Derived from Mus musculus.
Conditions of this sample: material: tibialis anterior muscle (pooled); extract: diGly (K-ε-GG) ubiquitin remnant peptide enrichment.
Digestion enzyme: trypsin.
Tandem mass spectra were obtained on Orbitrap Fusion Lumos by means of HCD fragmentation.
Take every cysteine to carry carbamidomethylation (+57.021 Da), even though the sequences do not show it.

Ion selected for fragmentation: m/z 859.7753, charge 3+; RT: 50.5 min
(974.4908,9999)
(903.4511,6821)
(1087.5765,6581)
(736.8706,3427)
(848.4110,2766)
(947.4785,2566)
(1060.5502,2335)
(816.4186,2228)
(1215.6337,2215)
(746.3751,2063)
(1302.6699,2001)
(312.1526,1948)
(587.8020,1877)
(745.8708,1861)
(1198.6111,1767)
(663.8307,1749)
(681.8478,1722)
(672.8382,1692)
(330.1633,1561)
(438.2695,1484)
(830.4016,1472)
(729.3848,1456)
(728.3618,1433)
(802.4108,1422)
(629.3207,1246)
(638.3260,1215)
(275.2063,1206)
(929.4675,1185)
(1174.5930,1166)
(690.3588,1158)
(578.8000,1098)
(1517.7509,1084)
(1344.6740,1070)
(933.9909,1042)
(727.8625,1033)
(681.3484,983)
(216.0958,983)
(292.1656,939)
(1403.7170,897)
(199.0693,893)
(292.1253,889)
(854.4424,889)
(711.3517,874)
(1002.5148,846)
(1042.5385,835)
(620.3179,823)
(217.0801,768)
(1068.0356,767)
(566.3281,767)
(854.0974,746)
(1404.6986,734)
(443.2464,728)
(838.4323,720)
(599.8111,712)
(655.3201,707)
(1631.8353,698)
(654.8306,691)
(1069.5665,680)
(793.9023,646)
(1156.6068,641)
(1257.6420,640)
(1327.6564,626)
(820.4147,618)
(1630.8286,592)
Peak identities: y8 = 974.4908 | y7 = 903.4511 | y9 = 1087.5765 | b13-18^2 = 736.8706 | b7 = 848.4110 | b8 = 947.4785 | b9 = 1060.5502 | y6 = 816.4186 | y10 = 1215.6337 | b13^2+i = 746.3751 | y11 = 1302.6699 | b3-18 = 312.1526 | b10^2 = 587.8020 | b13^2 = 745.8708 | y10-17 = 1198.6111 | b12^2 = 681.8478 | b12-18^2 = 672.8382 | b3 = 330.1633 | y3 = 438.2695 | b7-18 = 830.4016 | y5 = 729.3848 | b14^2 = 802.4108 | b11-18^2 = 629.3207 | b11^2 = 638.3260 | y2 = 275.2063 | b8-18 = 929.4675 | b10 = 1174.5930 | b10-18^2 = 578.8000 | y13 = 1517.7509 | b12-18 = 1344.6740 | y16^2 = 933.9909 | int NT = 216.0958 | int YK = 292.1656 | y12 = 1403.7170 | b2-18 = 199.0693 | int YQ = 292.1253 | b6 = 711.3517 | y17^2 = 1002.5148 | b9-18 = 1042.5385 | b2 = 217.0801 | y18^2 = 1068.0356 | y4 = 566.3281 | prec-17^3 = 854.0974 | b4 = 443.2464 | y10-17^2 = 599.8111 | y14+i = 1631.8353 | y9-18 = 1069.5665 | b14-17^2 = 793.9023 | b10-18 = 1156.6068 | b11-18 = 1257.6420 | a7 = 820.4147 | y14 = 1630.8286
Candidates:
#1 ESLIMHHVLNTSQLASSYQYKK (0.99)
PTMs: none; Elemental formula: C114H181N31O35S; Precursor mass error: -0.6 ppm; Cleavages seen: 19 of 21; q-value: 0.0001; Precursor neutral mass: 2576.304 Da; Order not fixed by the main ion series: E1-S2